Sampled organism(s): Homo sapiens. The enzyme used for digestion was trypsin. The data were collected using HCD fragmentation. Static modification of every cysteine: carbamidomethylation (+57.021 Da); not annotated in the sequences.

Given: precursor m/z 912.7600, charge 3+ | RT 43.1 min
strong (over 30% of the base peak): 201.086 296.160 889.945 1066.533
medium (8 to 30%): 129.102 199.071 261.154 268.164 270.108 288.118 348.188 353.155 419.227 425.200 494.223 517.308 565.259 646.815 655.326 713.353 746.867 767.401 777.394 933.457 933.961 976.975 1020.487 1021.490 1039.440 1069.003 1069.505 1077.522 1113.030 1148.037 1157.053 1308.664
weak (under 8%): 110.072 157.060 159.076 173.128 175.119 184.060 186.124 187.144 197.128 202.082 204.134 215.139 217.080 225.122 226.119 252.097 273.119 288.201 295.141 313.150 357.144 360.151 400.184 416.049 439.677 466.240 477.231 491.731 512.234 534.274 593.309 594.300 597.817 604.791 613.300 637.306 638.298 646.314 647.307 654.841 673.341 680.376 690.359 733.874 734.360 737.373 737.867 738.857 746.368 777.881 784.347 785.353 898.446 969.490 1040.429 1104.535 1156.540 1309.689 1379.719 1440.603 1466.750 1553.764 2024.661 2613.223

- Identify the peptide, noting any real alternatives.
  {"[Gln->pyro-Glu]-QIAESANSSSPQSSAGGKPAMSYASALR": 0.90}

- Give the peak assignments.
  1066.533 y10, 201.086 int(AE), 889.945 y18²⁺, 296.160 b3, 270.108 int(AES-H2O), 1077.522 y22²⁺, 976.975 y20²⁺, 425.200 b4, 1308.664 y13, 1069.505 y22-NH3²⁺ M+1, 1020.487 y21²⁺, 933.961 y19²⁺ M+1, 199.071 int(ES-H2O), 1113.030 y23²⁺, 494.223 b5-H2O, 1069.003 y22-NH3²⁺, 767.401 y7, 288.118 int(AES), 1148.037 y24-NH3²⁺, 933.457 y19²⁺, 517.308 y5, 268.164 a3, 565.259 b6-H2O, 777.394 y16²⁺, 512.234 b5, 313.150 int(SPQ), 690.359 y14²⁺, 1553.764 y16, 1379.719 y14, 733.874 y15²⁺, 175.119 y1, 898.446 y8, 1156.540 y24²⁺, 197.128 a2, 226.119 int(PQ), 360.151 int(SANS), 784.347 b8, 969.490 y9, 1104.535 y23-NH3²⁺, 186.124 int(GK), 1466.750 y15, 680.376 y6, 295.141 int(SPQ-H2O), 654.841 y13²⁺, 597.817 y11²⁺, 273.119 int(SAN), 400.184 int(SSPQ), 202.082 int(NS), 225.122 b2, 217.080 int(ES), 288.201 y2, 159.076 int(SA)

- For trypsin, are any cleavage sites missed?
  None were missed.

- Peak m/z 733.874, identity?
  m/z: 733.874 | Ion: y15²⁺ | Description: the last 15 residues (SAGGKPAMSYASALR), charge 2+

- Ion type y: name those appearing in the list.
  y1, y2, y5, y6, y7, y8, y9, y10, y11, y13, y14, y15, y16, y18, y19, y20, y21, y22, y23 and y24.

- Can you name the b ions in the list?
  b2, b3, b4, b5 and b8.